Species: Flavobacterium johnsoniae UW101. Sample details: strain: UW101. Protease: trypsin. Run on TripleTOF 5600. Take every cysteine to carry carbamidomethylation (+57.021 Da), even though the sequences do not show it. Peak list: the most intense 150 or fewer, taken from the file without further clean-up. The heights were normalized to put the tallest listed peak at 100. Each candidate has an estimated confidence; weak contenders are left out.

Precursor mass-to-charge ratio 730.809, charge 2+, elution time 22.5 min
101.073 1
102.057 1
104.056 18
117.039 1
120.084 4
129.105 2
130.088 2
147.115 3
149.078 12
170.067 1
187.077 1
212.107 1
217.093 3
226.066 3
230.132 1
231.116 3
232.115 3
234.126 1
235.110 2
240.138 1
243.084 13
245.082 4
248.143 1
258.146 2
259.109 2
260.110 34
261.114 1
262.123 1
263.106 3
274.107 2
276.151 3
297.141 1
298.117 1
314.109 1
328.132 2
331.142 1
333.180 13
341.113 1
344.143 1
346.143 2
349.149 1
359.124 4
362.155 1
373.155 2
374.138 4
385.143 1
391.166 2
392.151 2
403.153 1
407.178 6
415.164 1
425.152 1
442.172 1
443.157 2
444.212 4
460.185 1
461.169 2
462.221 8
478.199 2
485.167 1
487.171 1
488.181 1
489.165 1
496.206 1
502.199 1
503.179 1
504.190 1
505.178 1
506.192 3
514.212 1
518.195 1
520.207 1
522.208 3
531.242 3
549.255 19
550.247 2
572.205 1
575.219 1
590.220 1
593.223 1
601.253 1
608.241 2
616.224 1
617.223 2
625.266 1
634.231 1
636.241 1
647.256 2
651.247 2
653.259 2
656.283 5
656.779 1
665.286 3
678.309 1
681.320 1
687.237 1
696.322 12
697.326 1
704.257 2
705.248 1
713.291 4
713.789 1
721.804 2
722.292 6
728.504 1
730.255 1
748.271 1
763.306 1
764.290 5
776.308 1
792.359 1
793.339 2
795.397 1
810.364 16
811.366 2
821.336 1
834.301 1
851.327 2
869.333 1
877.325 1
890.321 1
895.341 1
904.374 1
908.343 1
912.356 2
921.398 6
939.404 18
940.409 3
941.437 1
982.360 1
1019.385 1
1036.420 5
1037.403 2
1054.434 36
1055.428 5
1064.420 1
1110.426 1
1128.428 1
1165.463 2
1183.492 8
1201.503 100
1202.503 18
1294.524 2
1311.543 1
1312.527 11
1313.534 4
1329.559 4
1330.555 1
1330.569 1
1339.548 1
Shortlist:
1) MQFDENFSEGEK (confidence 99%)
Modifications: none
Molecular formula: C62H89N15O24S
Calculated monoisotopic mass: 1459.5926 Da
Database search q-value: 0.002
Protein: SprE (sprE, A1E5T9)
Protein positions: 74-85
Species: Flavobacterium johnsoniae
Neutral mass: 1459.603 Da
Order taken from the database: none
Marked peaks: 101.073 [imm. Q], 102.057 [imm. E], 104.056 [a1], 120.084 [imm. F], 129.105 [y1-H2O], 130.088 [y1-NH3], 147.115 [y1], 232.115 [a2], 234.126 [int(NF-CO)], 235.110 [int(FS)], 243.084 [b2-NH3], 245.082 [int(DE)], 258.146 [y2-H2O], 260.110 [b2], 261.114 [b2 M+1], 262.123 [int(NF)], 263.106 [int(FD)], 274.107 [int(SEG)], 276.151 [y2], 331.142 [int(NFS-H2O)], 333.180 [y3], 341.113 [int(DEN-H2O)], 349.149 [int(NFS)], 359.124 [int(DEN)], 374.138 [int(FDE-H2O)], 391.166 [int(QFD)], 392.151 [int(FDE)], 403.153 [int(SEGE)], 407.178 [b3], 444.212 [y4-H2O], 462.221 [y4], 478.199 [int(ENFS)], 504.190 [b4-H2O], 505.178 [b4-NH3], 506.192 [int(FDEN)], 520.207 [int(QFDE)], 522.208 [b4], 531.242 [y5-H2O], 549.255 [y5], 601.253 [y10++], 634.231 [b5-NH3], 651.247 [b5], 656.283 [y11-H2O++], 656.779 [y11-H2O++ M+1], 665.286 [y11++], 678.309 [y6-H2O], 696.322 [y6], 697.326 [y6 M+1], 721.804 [parent-H2O++], 722.292 [parent-NH3++], 748.271 [b6-NH3], 792.359 [y7-H2O], 793.339 [y7-NH3], 810.364 [y7], 811.366 [y7 M+1], 895.341 [b7-NH3], 912.356 [b7], 921.398 [y8-H2O], 939.404 [y8], 940.409 [y8 M+1], 982.360 [b8-NH3], 1036.420 [y9-H2O], 1037.403 [y9-NH3], 1054.434 [y9], 1055.428 [y9 M+1], 1110.426 [b9-H2O], 1128.428 [b9], 1183.492 [y10-H2O], 1201.503 [y10], 1202.503 [y10 M+1], 1311.543 [y11-H2O], 1312.527 [y11-NH3], 1313.534 [y11-NH3 M+1], 1329.559 [y11], 1330.555 [y11 M+1], 1330.569 [y11 M+1]